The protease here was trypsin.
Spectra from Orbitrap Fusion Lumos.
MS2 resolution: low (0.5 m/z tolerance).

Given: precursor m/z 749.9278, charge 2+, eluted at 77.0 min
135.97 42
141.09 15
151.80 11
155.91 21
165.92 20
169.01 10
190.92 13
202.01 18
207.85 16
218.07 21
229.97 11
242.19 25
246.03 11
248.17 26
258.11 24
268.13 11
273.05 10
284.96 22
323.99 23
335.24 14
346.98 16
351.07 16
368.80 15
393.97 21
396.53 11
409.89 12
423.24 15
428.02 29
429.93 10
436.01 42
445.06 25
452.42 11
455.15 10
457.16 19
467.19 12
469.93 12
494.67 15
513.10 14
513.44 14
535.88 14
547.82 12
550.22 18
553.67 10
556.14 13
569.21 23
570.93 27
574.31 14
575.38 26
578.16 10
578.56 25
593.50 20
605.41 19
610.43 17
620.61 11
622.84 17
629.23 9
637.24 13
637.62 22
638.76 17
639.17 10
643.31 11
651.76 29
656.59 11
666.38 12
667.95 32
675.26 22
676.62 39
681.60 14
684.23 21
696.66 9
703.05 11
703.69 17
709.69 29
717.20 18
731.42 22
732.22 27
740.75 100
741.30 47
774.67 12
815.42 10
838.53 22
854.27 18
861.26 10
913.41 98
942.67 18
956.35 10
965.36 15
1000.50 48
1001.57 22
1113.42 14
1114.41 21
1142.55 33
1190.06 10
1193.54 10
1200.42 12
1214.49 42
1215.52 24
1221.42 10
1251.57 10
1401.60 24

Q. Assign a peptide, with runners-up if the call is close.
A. QGVTLSPELVKEAK (secure)

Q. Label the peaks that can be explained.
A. b2-NH3 at 169.01, y2 at 218.07, b3-NH3 at 268.13, b3 at 284.96, y3 at 346.98, y4-H2O or y8^2+ at 457.16, b6-NH3 at 569.21, y5 at 574.31, precursor-H2O^2+ at 740.75, y8 at 913.41, y9 at 1000.50, y9 iso1 at 1001.57, y10 at 1113.42, y11 at 1214.49, y11 iso1 at 1215.52

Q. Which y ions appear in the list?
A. y2, y3, y5, y8, y9, y10 and y11.